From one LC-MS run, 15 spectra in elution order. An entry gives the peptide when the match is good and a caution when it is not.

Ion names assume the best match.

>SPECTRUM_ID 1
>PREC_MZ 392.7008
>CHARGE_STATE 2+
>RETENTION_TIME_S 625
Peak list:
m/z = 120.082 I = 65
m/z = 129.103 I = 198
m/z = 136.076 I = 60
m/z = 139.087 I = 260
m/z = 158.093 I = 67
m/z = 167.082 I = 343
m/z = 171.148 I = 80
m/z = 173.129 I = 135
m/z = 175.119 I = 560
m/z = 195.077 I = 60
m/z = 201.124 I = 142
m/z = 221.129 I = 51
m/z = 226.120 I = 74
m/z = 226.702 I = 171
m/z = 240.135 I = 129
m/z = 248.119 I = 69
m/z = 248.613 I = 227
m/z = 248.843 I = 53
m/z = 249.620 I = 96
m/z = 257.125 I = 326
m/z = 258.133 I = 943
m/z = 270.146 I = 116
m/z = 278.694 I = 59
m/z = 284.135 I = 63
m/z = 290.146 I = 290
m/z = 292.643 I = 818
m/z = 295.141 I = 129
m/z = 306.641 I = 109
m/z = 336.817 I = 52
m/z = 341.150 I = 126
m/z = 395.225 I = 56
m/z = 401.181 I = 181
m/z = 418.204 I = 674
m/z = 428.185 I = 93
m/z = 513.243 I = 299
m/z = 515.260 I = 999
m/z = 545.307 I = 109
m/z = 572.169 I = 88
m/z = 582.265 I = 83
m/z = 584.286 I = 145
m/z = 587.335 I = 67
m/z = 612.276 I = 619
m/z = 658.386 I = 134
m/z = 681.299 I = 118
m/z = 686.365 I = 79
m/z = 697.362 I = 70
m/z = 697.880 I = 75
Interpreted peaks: y1 +R = 175.12; y2 +D = 290.15; y3 +Q = 418.20; y4 +P = 515.26; y4^2+ = 258.13; y5 +S(-h2o) = 584.29; y5^2+ = 292.64; y6 +L = 697.36; b2 +SL = 201.12; b3 +S(-h2o) = 270.15; y1-NH3 = 158.09; y3-NH3 = 401.18; y4-NH3^2+ = 249.62; y5-NH3^2+ = 284.14; a2 = 173.13; int. S(-h2o)P-CO = 139.09; int. S(-h2o)P = 167.08; int. PQ = 226.12; int. S(-h2o)PQ = 295.14
Candidate: SLS(-h2o)PQDR (90%)
Matched intensity: 63% | Species: Homo sapiens | Neutral mass: 783.387 Da | Order taken from the database: none

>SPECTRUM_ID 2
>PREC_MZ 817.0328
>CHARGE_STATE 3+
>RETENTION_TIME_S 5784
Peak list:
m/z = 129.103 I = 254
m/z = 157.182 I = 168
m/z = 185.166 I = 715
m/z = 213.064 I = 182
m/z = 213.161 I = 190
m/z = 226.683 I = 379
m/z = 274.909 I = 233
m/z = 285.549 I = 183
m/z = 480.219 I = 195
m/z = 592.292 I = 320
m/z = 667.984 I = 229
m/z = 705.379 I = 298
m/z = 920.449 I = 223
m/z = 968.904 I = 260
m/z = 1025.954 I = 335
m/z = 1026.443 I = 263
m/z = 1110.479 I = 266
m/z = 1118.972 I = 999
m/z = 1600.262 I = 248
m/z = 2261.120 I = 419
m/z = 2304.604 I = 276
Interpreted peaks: y5 = 592.29; y6 +I = 705.38; y8 +SQ = 920.45; y16^2+ = 968.90; y17^2+ +N = 1025.95; y19^2+ +GE = 1118.97; b2 +VL = 213.16; a2 = 185.17
Candidate: VLGENYTLEDEEDSQIC(cam)TVGR with a sodium ion in place of a proton (+21.982 Da) (unlocalised) (40%)
Neutral mass: 2448.077 Da

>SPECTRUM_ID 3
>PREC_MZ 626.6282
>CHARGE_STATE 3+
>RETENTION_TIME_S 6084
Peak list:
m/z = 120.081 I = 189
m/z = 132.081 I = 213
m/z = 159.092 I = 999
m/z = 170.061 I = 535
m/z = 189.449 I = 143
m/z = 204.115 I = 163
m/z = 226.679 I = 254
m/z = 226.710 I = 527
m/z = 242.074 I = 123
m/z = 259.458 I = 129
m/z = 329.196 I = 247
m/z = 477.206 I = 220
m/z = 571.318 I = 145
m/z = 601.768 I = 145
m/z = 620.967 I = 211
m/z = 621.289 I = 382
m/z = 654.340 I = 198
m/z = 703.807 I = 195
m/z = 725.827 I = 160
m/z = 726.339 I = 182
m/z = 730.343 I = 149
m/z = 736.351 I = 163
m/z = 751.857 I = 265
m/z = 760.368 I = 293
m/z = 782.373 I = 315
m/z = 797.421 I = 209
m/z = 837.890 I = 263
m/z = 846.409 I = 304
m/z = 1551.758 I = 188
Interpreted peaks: y3 +GPR = 329.20; y5 +LE = 571.32; y7 +PE = 797.42; y13^2+ = 725.83; y14^2+ +L = 782.37; y15^2+ +Q = 846.41; y15-NH3^2+ = 837.89; parent-NH3^3+ = 620.97; imm(W) = 159.09
Candidate: WQLSVATEQPELEGPR with a calcium ion in place of two protons (+37.947 Da) (unlocalised) (40%)
Neutral mass: 1876.863 Da

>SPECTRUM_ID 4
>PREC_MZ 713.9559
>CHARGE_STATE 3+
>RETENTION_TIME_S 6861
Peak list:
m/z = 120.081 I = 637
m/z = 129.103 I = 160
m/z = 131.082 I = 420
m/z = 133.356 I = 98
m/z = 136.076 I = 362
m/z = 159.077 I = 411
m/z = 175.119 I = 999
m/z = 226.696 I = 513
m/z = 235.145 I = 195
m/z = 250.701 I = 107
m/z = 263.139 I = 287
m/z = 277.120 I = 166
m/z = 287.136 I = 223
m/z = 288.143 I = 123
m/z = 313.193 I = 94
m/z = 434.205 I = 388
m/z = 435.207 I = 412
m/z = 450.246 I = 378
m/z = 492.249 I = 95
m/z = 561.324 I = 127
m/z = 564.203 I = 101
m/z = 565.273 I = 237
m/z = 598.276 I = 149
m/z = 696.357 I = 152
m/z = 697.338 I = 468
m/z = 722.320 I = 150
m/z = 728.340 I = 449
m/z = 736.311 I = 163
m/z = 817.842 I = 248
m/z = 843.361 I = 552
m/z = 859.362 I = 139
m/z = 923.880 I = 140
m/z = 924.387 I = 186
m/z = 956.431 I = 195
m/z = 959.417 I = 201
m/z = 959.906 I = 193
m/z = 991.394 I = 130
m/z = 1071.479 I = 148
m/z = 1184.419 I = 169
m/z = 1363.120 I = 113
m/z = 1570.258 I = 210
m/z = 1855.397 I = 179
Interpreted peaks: y1 +R = 175.12; y3 +FQ = 450.25; y4 +D = 565.27; y5 +Y = 728.34; y6 +D = 843.36; y12^2+ = 736.31; y13^2+ +Y = 817.84; y16^2+ +AEM(ox) = 991.39; b2 +SA = 159.08; b11 = 1184.42; a2 = 131.08; imm(F) = 120.08; imm(Y) = 136.08
Candidate: SAAEM(ox)YGSSFDLDYDFQR, carrying a sodium ion in place of a proton (+21.982 Da) at an undetermined site (90%)
Species: Homo sapiens | Neutral mass: 2138.846 Da

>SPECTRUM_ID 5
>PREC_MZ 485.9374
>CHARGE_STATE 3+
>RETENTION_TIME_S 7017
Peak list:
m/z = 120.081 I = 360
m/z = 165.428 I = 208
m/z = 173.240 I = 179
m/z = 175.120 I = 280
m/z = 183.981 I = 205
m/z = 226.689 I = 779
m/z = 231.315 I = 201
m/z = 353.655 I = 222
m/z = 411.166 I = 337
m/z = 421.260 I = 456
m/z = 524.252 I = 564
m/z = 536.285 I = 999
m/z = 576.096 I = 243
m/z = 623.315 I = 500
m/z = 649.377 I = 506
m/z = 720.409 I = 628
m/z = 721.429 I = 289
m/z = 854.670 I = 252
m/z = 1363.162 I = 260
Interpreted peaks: y1 +R = 175.12; y3 +VF = 421.26; y4 +D = 536.29; y5 +L = 649.38; y6 +A = 720.41; b4 = 411.17; b5 +I = 524.25; b6 +V = 623.32; imm(F) = 120.08
Candidate: GHTDIVLALDVFR (99%)
Matched intensity: 62% | Species: Homo sapiens | Neutral mass: 1454.790 Da | Termini: one end was not made by the enzyme | Order taken from the database: G1-D4, V11-F12

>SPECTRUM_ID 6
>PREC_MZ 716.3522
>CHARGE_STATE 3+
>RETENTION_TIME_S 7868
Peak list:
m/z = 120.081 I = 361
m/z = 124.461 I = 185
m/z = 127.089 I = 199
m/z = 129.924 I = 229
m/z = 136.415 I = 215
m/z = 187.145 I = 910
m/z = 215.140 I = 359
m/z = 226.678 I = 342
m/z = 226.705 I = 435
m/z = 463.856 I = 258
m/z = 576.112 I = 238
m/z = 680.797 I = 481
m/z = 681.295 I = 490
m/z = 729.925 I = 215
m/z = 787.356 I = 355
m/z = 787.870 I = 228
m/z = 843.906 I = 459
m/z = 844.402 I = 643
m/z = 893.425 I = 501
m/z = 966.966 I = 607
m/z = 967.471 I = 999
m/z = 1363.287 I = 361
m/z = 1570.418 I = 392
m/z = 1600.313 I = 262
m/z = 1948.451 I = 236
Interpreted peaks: y11^2+ = 680.80; y13^2+ +NV = 787.36; y15^2+ +VL = 893.43; y16^2+ +F = 966.97; b2 +TL = 215.14; a2 = 187.15; imm(F) = 120.08; y11^2+ M+1 = 681.30; y16^2+ M+1 = 967.47
Candidate: TLFVLNVPPYC(cam)TEESLSR with a sodium ion in place of a proton (+21.982 Da); the site is not settled (40%)
Neutral mass: 2146.035 Da

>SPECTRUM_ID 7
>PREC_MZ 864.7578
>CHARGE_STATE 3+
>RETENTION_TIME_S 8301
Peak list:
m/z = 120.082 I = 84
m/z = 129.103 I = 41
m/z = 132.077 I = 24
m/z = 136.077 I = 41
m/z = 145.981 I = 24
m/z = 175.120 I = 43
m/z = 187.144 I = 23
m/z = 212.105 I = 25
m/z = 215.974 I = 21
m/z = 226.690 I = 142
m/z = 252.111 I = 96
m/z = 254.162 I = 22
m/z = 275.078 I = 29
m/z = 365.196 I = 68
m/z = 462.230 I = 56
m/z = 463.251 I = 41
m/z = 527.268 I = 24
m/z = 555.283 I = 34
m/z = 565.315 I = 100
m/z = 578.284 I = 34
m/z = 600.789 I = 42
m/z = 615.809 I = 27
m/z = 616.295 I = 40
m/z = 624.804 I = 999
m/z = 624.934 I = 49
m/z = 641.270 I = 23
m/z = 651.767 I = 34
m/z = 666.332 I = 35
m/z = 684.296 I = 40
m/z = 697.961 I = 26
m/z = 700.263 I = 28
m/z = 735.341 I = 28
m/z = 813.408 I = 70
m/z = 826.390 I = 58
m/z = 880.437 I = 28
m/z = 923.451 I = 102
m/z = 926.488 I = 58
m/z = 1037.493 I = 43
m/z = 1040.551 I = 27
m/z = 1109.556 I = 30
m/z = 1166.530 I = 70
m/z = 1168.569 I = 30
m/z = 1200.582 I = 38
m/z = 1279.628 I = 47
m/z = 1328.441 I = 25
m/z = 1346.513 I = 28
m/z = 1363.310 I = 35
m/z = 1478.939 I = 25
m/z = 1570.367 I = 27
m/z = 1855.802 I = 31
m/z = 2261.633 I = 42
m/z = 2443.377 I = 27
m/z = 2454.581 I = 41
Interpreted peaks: y4 = 463.25; y5 +D = 578.28; y7 +TF = 826.39; y8 +P = 923.45; y8^2+ = 462.23; y9 +N = 1037.49; y10 +E = 1166.53; y11 +I = 1279.63; b2 +NH = 252.11; b3 +I = 365.20; b5 +W(ox)V = 666.33; b6 +F = 813.41; b7 +I = 926.49; b8 +N = 1040.55; b9 +C(cam) = 1200.58; b9^2+ = 600.79; y1-H2O = 129.10; imm(F) = 120.08
Candidate: NHIW(ox)VFINC(cam)LIENPTFDSQTK (75%)
Neutral mass: 2591.252 Da

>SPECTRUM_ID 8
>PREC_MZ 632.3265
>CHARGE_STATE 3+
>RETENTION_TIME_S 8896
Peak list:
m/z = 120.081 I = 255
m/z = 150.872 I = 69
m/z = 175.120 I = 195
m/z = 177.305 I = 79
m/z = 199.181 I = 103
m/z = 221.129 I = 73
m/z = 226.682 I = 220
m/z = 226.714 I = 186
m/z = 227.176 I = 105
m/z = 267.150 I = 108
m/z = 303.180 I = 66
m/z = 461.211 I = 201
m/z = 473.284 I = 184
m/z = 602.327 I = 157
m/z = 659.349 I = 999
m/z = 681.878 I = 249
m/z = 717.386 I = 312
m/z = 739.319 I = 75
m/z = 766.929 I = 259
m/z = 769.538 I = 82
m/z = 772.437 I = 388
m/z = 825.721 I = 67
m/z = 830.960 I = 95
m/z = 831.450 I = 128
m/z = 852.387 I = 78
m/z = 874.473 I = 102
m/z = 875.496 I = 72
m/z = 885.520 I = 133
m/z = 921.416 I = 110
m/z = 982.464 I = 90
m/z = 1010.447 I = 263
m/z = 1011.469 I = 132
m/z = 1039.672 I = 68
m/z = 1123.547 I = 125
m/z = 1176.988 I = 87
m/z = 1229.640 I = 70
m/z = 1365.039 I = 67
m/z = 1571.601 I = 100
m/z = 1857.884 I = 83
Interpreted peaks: no ion series assigned
Candidate: unidentified
Neutral mass: 1893.958 Da

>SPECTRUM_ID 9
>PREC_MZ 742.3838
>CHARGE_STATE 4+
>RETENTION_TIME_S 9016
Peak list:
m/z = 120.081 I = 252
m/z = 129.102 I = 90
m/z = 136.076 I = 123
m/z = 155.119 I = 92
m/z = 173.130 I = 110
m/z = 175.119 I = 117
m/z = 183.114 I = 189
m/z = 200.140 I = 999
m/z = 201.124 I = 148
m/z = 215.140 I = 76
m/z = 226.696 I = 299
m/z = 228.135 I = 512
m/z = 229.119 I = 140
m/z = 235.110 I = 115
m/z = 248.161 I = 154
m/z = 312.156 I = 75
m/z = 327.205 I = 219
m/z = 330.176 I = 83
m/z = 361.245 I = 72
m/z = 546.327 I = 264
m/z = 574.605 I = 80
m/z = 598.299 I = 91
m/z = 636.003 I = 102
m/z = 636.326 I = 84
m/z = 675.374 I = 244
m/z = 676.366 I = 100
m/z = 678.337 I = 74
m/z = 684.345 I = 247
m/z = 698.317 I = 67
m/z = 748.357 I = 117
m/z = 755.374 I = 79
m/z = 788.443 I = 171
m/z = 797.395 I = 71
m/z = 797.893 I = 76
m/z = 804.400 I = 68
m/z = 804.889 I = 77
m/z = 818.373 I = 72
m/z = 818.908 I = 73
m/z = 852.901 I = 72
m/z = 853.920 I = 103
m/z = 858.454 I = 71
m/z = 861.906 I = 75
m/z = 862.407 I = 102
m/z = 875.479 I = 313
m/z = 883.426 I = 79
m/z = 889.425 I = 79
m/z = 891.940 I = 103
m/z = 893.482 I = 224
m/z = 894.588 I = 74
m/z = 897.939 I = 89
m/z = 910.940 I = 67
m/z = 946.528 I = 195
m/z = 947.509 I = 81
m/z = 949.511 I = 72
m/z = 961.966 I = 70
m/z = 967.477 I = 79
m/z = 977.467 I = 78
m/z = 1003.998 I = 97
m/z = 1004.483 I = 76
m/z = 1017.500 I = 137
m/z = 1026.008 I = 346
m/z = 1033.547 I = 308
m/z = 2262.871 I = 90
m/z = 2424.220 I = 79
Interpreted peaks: y2 +TK = 248.16; y3 +L = 361.25; y5 +GQ = 546.33; y6 +E = 675.37; y7 +L = 788.44; y8 +S = 875.48; y9 +A = 946.53; y10 +S = 1033.55; y19^2+ = 977.47; y20^2+ +P = 1026.01; y20^3+ = 684.35; b2 +NL = 228.14; b3 +V = 327.21; b17^2+ = 910.94; b18^2+ +L = 967.48; y1-H2O = 129.10; y8-NH3 = 858.45; y20-NH3^2+ = 1017.50; b16-NH3^2+ = 852.90; a2 = 200.14; int. LS-CO = 173.13; int. LS-H2O = 183.11; int. LS = 201.12; int. LT = 215.14; int. VE = 229.12; int. SF = 235.11; imm(F) = 120.08
Candidate: NLVELSFLPGDTGKPDVLSASLEGQLTK plus a potassium ion in place of a proton (+37.956 Da), site not determined (40%)
Neutral mass: 2965.506 Da

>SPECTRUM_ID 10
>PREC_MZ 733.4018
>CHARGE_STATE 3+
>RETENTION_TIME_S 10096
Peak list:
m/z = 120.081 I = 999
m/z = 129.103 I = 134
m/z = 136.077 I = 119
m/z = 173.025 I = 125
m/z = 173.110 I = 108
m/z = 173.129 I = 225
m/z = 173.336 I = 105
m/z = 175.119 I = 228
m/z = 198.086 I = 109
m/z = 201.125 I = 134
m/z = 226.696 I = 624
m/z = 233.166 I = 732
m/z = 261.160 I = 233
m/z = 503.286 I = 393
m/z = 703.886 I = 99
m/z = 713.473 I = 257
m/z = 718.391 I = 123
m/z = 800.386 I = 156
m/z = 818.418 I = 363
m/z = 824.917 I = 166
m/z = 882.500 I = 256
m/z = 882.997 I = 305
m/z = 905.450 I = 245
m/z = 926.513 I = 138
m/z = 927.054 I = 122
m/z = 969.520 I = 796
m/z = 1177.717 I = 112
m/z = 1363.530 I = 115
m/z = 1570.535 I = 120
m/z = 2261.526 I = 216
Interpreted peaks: y1 +R = 175.12; y7 = 713.47; y14^2+ = 703.89; y19^2+ = 969.52; b2 +FI = 261.16; a2 = 233.17; int. IS-CO = 173.13; int. IS = 201.13; imm(F) = 120.08
Candidate: FISSPFLASEDGVLGGVIVLR, carrying a sodium ion in place of a proton (+21.982 Da) at an undetermined site (40%)
Neutral mass: 2197.184 Da

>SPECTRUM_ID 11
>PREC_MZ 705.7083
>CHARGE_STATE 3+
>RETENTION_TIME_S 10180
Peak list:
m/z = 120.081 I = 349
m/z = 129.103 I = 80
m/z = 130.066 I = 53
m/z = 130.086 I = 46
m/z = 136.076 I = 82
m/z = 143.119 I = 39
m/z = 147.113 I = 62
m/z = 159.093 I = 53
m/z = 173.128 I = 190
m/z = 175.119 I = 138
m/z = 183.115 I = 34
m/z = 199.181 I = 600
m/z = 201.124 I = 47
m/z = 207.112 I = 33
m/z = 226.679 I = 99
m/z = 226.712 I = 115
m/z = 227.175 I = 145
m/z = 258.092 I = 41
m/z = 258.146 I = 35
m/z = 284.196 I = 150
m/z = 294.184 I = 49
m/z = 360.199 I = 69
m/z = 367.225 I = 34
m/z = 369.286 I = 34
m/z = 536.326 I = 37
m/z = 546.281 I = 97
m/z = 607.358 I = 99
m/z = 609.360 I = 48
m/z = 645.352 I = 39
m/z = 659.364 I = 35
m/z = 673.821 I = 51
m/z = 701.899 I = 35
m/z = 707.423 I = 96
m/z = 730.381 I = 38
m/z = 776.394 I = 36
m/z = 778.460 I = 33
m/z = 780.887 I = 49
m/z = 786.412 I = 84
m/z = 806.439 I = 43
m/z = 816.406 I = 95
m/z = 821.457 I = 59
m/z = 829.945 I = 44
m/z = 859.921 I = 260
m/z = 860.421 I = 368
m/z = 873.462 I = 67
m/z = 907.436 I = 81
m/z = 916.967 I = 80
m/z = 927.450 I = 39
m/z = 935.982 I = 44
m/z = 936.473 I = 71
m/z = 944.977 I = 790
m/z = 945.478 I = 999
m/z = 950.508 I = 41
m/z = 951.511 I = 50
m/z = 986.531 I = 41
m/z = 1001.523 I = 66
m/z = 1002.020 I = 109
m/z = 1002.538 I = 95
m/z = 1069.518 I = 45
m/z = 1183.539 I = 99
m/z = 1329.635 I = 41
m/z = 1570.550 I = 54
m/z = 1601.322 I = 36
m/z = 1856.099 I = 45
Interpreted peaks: y1 +R = 175.12; y4 +TFL = 536.33; y5 +A = 607.36; y7 +DV = 821.46; y11^2+ = 673.82; y13^2+ +TL = 780.89; y14^2+ +A = 816.41; y15^2+ +S = 859.92; y17^2+ +GL = 944.98; y18^2+ +I = 1001.52; b2 +LI = 227.18; b3 +G = 284.20; y17-H2O^2+ = 935.98; y17-NH3^2+ = 936.47; a2 = 199.18; int. LS-CO = 173.13; int. LS = 201.12; int. GLS = 258.15; imm(F) = 120.08; imm(Y) = 136.08; y15^2+ M+1 = 860.42; y17^2+ M+1 = 945.48; y18^2+ M+1 = 1002.02
Candidate: LIGLSATLPNYEDVATFLR with a sodium ion in place of a proton (+21.982 Da) (unlocalised) (90%)
Species: Homo sapiens | Neutral mass: 2114.103 Da

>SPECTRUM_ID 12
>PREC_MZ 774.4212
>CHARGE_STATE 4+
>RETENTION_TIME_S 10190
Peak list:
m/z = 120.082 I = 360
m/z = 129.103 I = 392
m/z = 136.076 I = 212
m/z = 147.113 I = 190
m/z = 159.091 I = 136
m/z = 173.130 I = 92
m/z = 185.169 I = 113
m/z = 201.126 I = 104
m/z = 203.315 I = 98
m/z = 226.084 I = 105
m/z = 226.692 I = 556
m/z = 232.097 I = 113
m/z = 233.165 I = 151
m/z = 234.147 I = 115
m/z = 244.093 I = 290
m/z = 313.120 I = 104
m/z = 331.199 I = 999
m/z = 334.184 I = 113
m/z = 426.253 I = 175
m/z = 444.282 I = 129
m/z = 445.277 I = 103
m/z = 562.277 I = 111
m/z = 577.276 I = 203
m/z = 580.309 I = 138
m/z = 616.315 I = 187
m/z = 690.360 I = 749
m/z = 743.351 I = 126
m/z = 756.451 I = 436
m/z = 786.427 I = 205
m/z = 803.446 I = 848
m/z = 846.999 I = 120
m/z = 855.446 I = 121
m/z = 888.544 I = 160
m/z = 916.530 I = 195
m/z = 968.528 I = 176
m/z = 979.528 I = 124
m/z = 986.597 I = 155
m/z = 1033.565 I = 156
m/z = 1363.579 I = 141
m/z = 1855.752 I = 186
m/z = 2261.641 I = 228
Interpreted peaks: y1 +K = 147.11; y2 +S = 234.15; y3 +P = 331.20; y4 +I = 444.28; y8 = 986.60; y14^2+ = 847.00; y16^2+ +NE = 968.53; b5 = 577.28; b6 +L = 690.36; b7 +L = 803.45; b8 +L = 916.53; b10^2+ +NE = 580.31; y1-H2O = 129.10; y6-H2O = 756.45; b7-NH3 = 786.43; int. SL-CO = 173.13; int. SL = 201.13; int. NE-H2O = 226.08; int. NE = 244.09; imm(F) = 120.08; imm(Y) = 136.08; imm(W) = 159.09
Candidate: KNNYGLLLNENESLFLM(ox)VVLW(ox)KIPSK (40%)
Neutral mass: 3093.656 Da

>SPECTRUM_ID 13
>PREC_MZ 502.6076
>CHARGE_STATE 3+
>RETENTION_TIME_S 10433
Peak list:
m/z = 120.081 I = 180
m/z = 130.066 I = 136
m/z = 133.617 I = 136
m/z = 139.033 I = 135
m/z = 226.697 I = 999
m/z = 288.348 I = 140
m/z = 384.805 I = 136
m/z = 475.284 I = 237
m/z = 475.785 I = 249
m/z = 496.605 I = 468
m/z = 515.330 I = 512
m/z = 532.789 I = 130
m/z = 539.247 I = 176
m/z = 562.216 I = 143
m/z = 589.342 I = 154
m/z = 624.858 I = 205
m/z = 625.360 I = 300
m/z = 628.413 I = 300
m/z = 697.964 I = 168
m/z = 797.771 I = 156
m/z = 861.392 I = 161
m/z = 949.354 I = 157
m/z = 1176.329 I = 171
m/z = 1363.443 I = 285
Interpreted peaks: y5 = 515.33; y6 +L = 628.41; y10^2+ = 589.34; y11^2+ +A = 624.86; b5-NH3 = 562.22; parent-H2O^3+ = 496.61; y11^2+ M+1 = 625.36
Candidate: QEAIDWLLGLAVR plus a sodium ion in place of a proton (+21.982 Da), site not determined (40%)
Neutral mass: 1504.801 Da

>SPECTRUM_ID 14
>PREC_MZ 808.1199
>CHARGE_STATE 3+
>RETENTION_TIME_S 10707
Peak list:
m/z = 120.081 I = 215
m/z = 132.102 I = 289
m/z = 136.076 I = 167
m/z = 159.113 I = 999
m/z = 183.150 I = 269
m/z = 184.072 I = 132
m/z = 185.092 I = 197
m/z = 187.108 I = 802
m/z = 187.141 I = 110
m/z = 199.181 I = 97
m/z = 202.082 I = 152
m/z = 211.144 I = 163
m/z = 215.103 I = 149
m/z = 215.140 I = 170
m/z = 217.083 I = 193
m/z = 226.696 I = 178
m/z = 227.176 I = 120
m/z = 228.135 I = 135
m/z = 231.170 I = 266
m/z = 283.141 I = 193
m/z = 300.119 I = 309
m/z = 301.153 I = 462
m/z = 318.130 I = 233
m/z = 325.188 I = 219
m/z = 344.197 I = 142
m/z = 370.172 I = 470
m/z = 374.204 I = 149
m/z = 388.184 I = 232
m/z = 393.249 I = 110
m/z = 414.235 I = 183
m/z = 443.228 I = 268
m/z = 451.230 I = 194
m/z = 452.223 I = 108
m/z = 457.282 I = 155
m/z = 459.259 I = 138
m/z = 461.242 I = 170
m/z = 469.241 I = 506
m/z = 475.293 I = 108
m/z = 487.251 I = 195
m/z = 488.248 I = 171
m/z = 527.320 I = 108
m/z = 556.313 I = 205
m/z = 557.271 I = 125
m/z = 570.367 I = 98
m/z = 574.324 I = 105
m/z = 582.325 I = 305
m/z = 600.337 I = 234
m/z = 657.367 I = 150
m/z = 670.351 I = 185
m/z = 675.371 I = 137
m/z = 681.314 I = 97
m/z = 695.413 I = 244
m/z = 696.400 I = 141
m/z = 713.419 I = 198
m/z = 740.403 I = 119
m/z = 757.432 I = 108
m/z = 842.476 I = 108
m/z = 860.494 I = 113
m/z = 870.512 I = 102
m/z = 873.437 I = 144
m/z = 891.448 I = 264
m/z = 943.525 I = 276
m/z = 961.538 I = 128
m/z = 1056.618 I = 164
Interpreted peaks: y1 +L = 132.10; y2 +V = 231.17; b2 +SV = 187.11; b3 +N = 301.15; b4 +S = 388.18; b5 +V = 487.25; b6 +L = 600.34; b7 +L = 713.42; b8 +F = 860.49; b9 +T = 961.54; b3-H2O = 283.14; b4-H2O = 370.17; b5-H2O = 469.24; b6-H2O = 582.33; b7-H2O = 695.41; b7-NH3 = 696.40; b8-H2O = 842.48; b9-H2O = 943.53; b10-H2O = 1056.62; a2 = 159.11; a5 = 459.26; int. PI-CO = 183.15; int. NS-H2O = 184.07; int. LL-CO = 199.18; int. NS = 202.08; int. PI = 211.14; int. DV = 215.10; int. TI = 215.14; int. TD = 217.08; int. LL = 227.18; int. LN = 228.14; int. TTD-H2O = 300.12; int. TTD = 318.13; int. LNP = 325.19; int. NSVL = 414.24; int. PIYS = 461.24; int. LLFT = 475.29; int. NPIY = 488.25; int. PIYSI = 574.32; int. PIYSIT = 675.37; imm(F) = 120.08; imm(Y) = 136.08
Candidate: SVNSVLLFTILNPIYSITTDVL (90%)
Matched intensity: 75% | Species: Homo sapiens | Neutral mass: 2421.338 Da | Termini: one end was not made by the enzyme | Order taken from the database: S1-V2, I10-D20

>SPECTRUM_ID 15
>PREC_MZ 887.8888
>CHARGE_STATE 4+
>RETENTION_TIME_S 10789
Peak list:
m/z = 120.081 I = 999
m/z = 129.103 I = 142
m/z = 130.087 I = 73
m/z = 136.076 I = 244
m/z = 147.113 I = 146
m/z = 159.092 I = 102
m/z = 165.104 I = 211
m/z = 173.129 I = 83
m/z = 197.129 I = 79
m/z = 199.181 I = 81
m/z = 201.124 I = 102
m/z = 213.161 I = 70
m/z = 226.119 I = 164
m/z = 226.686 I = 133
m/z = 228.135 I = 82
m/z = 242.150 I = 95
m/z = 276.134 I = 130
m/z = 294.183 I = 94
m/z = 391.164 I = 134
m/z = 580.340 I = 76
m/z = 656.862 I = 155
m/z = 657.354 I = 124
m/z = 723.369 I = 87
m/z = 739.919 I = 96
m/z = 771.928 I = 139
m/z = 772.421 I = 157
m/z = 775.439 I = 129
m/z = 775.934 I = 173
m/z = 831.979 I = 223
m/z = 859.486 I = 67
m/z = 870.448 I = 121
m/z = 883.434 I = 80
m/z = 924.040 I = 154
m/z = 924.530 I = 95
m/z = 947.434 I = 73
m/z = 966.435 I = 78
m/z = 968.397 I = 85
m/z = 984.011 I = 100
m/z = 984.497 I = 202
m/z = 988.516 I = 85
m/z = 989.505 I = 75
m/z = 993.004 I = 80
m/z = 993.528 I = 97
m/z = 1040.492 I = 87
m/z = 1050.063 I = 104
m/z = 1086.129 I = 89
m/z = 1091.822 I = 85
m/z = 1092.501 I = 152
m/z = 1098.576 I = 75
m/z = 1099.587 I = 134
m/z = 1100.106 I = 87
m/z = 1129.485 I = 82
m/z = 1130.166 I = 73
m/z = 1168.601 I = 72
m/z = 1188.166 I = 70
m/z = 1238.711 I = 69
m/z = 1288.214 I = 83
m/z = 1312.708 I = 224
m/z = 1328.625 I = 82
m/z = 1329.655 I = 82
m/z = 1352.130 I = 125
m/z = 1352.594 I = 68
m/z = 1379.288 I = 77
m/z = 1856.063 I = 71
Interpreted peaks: y1 +K = 147.11; y2 +F = 294.18; y6 = 723.37; y7 +F = 870.45; y10 +ANL = 1168.60; y11 +C(cam) = 1328.63; y17^2+ = 1040.49; y28^3+ = 1091.82; b2 +FQ = 276.13; b3 +D = 391.16; b17^2+ = 968.40; y1-H2O = 129.10; y1-NH3 = 130.09; imm(F) = 120.08; imm(Y) = 136.08; imm(W) = 159.09
Candidate: FQDMMGHGSDYSLSEVLWVC(cam)ANLFSDVQFK, carrying a potassium ion in place of a proton (+37.956 Da) at an undetermined site (40%)
Neutral mass: 3547.526 Da

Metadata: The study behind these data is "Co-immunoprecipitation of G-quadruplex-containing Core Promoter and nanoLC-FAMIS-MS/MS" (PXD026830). Source organism: Homo sapiens. The sample: strain: HEK293T; material: nuclear extract; extract: pull-down with biotinylated G4-containing core promoter DNA; treatment: TMPyP4; dose: 20 µM. Protease: trypsin. These are HCD spectra acquired on Orbitrap Exploris 480.